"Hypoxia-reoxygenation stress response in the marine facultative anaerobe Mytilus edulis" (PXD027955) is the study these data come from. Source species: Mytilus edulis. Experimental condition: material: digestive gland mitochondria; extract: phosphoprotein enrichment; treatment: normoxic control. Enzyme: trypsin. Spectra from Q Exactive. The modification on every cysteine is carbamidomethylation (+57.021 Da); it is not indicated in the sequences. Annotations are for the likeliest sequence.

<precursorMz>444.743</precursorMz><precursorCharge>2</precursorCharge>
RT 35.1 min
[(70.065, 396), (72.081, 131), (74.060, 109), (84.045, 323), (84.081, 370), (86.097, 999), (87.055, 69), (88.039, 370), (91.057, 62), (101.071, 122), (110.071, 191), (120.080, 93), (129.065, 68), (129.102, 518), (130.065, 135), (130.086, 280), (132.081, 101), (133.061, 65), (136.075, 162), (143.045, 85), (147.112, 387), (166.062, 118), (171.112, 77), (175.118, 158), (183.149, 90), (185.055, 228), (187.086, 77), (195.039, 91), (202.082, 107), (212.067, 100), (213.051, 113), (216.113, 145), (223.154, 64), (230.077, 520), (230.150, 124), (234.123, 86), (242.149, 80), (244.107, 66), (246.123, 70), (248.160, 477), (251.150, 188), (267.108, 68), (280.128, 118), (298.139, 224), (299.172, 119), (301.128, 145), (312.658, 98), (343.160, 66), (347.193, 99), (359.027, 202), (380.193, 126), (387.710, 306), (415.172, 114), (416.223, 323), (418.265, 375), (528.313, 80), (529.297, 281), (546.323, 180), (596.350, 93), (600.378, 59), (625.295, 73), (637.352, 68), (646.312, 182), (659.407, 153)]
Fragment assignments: 147.11 -> y_1 +K; 248.16 -> y_2 +T; 418.27 -> y_4 +GI; 546.32 -> y_5 +Q; 659.41 -> y_6 +I; 230.08 -> b_2 +DN; 343.16 -> b_3 +I; 129.10 -> y_1-H2O; 130.09 -> y_1-NH3; 230.15 -> y_2-H2O; 528.31 -> y_5-H2O; 529.30 -> y_5-NH3; 212.07 -> b_2-H2O; 213.05 -> b_2-NH3; 88.04 -> a_1; 202.08 -> a_2; 299.17 -> int IQG; 74.06 -> immonium T; 84.05 -> immonium Q-NH3; 84.08 -> immonium K-NH3; 86.10 -> immonium L/I; 87.06 -> immonium N; 101.07 -> immonium Q
Best hit: DNIQGITK [likely]
Measured neutral mass: 887.471 Da